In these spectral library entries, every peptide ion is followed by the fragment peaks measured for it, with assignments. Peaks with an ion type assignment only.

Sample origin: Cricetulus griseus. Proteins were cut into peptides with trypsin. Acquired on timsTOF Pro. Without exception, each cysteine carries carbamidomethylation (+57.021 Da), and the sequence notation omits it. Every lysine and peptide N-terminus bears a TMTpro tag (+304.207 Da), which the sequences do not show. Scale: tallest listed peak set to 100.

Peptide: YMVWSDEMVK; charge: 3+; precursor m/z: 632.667
159.093[100] immonium W,440.281[3] a1,451.320[28] y1,468.276[17] b1,550.386[20] y2
599.314[48] b2,670.387[11] a3,681.423[7] y3,698.384[54] b3,856.473[5] a4
884.465[8] b4,925.493[3] y5,1086.522[8] b6,1215.574[2] b7
How sure: 99%